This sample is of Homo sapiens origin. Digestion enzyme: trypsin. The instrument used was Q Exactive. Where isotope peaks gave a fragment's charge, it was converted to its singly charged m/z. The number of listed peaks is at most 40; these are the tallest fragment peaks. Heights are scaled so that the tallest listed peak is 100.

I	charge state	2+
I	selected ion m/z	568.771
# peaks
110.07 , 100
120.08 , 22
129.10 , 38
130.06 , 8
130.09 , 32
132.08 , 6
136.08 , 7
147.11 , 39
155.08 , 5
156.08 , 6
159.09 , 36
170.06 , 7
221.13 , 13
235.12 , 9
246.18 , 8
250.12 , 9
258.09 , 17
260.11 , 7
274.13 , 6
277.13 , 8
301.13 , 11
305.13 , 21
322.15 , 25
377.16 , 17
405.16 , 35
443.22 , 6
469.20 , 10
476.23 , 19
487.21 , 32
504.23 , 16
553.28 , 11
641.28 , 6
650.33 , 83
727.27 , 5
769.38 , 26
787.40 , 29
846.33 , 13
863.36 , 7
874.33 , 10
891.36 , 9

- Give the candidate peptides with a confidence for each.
  WYHPGCFVK - 0.99

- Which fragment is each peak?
  110.07 is Imm-H, 120.08 is Imm-F, 129.10 is y1-H2O, 130.09 is y1-NH3, 136.08 is Imm-Y, 147.11 is y1, 155.08 is int(PG), 159.09 is Imm-W, 235.12 is int(HP), 246.18 is y2, 258.09 is int(PGC), 301.13 is int(YH), 322.15 is a2, 405.16 is int(PGCF), 469.20 is b3-H2O, 487.21 is b3, 504.23 is int(PGCFV), 553.28 is y5, 641.28 is b5, 650.33 is y6, 787.40 is y7, 863.36 is a7, 891.36 is b7

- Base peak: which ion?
  Identity of m/z 110.07: Imm-H - the immonium ion of histidine.

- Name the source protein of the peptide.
  Poly [ADP-ribose] polymerase 1 (PARP1, P09874), residues 157 to 165.

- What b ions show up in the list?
  b3, b5 and b7.